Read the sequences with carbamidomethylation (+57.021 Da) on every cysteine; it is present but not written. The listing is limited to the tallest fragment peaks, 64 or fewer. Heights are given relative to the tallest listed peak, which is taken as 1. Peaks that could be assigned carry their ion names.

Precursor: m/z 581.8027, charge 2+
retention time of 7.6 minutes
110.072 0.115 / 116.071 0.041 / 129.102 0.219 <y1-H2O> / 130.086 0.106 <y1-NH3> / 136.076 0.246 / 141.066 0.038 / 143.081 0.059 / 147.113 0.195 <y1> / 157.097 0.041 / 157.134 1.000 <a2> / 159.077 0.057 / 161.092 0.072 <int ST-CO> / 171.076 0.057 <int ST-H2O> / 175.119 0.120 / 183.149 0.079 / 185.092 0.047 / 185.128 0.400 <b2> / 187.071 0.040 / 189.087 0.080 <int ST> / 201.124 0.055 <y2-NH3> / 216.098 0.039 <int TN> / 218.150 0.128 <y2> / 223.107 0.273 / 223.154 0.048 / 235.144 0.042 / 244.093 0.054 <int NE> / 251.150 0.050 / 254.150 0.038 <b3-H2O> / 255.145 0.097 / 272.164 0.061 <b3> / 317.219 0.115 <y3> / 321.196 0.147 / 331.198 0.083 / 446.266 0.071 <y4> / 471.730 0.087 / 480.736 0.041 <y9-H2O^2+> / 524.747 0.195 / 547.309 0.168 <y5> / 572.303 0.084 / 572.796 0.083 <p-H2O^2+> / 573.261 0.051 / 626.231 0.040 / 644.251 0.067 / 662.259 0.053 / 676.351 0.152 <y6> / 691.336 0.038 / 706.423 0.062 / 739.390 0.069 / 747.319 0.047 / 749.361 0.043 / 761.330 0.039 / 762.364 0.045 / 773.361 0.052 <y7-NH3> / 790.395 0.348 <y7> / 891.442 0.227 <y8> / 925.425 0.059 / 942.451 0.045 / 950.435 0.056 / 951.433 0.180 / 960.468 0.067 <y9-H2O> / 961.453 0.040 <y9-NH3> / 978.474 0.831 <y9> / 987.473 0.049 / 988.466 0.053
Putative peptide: ALSTNETEVAK 99%
Modifications: none | Molecular formula: C48H83N13O20 | Mass error: +2.7 ppm | Backbone bonds with an ion: 9 of 10 | Protein: Glucose-6-phosphate isomerase (PGI1, P12709) | Organism: Saccharomyces cerevisiae | Measured neutral mass: 1161.591 Da | Stretches of unproven order: A1-L2

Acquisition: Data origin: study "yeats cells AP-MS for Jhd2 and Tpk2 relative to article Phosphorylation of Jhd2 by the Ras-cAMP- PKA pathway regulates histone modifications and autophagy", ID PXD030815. Sampled organism(s): Saccharomyces cerevisiae. The sample: material: affinity-purified protein complexes from cell lysate; medium: YPD rich medium; time: grown to OD600 1.0; extract: anti-FLAG or IgG bead affinity purification, on-bead trypsin digest. Cleavage enzyme: trypsin. The measurements used Q Exactive HF as the mass spectrometer and HCD for fragmentation.